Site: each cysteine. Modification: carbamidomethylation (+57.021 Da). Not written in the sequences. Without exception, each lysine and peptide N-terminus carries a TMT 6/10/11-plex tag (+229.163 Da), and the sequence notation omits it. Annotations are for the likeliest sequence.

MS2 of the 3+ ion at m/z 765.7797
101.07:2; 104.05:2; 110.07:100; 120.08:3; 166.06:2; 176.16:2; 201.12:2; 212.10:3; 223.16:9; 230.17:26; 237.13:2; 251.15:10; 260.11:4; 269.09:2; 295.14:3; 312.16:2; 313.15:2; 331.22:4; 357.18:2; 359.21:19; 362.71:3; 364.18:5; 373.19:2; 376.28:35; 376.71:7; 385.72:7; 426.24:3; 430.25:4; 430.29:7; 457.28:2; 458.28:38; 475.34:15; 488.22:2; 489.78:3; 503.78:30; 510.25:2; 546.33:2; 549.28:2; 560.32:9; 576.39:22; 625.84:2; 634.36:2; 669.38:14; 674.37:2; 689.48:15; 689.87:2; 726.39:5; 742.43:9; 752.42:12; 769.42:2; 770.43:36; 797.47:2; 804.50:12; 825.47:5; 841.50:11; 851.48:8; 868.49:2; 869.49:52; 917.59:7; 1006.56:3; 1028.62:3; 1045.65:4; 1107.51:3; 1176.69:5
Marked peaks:
101.07 immonium Q
104.05 immonium M
110.07 immonium H
201.12 int TV
212.10 int PN
223.16 int HL-CO
230.17 cleaved tag
237.13 int VH
251.15 int HL
260.11 int MQ
295.14 int PNT-H2O
313.15 int PNT
331.22 a1
357.18 int QLD
359.21 b1
373.19 int LMQ
376.28 y1
430.29 a2
458.28 b2
475.34 y2
488.22 int MQLD
503.78 b7++
510.25 int HLMQ
549.28 int PNTVH
560.32 b8++
576.39 y3
625.84 b9++
669.38 b4
689.48 y4
689.87 b10++
742.43 a5
752.42 b5-H2O
770.43 b5
804.50 y5
841.50 a6
851.48 b6-H2O
869.49 b6
917.59 y6
1006.56 b7
1028.62 y7-NH3
1045.65 y7
1176.69 y8
Interpretation: EVPNTVHLMQLDITVK [0.99]
Modifications: only the fixed ones; Formula: C97[13C]8H177N23[15N]2O29S; Calculated mass: 2294.3074 Da; Share of listed intensity explained: 89%; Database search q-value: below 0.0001; Protein match: NADH dehydrogenase [ubiquinone] 1 alpha subcomplex subunit 6 (Ndufa6, Q9CQZ5); Organism: Mus musculus; Neutral mass: 2294.317 Da; Residues the ladder does not order: P3-N4

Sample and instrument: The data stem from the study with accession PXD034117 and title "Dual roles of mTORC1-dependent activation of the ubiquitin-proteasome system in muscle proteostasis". Species sampled: Mus musculus. Sample details: material: skeletal muscle. The peptides result from digestion with trypsin. Acquisition was done on Q Exactive HF.